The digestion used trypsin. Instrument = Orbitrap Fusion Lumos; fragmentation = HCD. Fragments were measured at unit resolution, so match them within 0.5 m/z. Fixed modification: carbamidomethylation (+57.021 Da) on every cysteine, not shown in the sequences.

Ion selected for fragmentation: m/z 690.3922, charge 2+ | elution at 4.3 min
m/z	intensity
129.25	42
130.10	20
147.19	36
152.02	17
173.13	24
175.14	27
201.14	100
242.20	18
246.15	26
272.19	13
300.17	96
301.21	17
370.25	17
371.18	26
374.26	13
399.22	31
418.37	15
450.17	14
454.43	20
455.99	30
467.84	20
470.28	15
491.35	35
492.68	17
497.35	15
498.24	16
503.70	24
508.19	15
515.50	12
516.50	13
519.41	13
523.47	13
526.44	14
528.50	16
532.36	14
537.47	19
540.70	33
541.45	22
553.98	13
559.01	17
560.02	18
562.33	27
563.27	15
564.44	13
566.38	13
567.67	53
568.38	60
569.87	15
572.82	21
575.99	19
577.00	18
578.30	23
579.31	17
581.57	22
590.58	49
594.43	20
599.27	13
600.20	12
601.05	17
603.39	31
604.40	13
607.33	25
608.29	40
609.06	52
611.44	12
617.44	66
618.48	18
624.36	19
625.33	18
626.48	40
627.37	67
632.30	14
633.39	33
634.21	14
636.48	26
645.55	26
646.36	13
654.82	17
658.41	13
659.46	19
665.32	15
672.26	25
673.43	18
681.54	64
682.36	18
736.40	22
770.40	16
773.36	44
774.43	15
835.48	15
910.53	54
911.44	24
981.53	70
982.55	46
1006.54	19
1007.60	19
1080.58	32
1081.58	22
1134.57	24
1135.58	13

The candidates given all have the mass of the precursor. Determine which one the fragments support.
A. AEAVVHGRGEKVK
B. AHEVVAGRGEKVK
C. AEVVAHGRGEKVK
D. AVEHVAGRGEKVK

AEVVAHGRGEKVK (C). How many b and y ions match? 19 for A, 12 for B, 23 for C and 15 for D.

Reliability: very high
Fragment matches:
m/z 147.19: y1
m/z 173.13: a2
m/z 201.14: b2
m/z 246.15: y2
m/z 272.19: a3
m/z 300.17: b3
m/z 371.18: a4
m/z 374.26: y3
m/z 399.22: b4
m/z 455.99: y8++
m/z 470.28: b5
m/z 491.35: y9++
m/z 540.70: y10++
m/z 590.58: y11++
m/z 607.33: b6
m/z 617.44: b12++
m/z 681.54: p-H2O++
m/z 773.36: y7
m/z 774.43: y7 M+1
m/z 910.53: y8
m/z 911.44: y8 M+1
m/z 981.53: y9
m/z 982.55: y9 M+1
m/z 1006.54: b10
m/z 1080.58: y10
m/z 1081.58: y10 M+1
m/z 1134.57: b11
m/z 1135.58: b11 M+1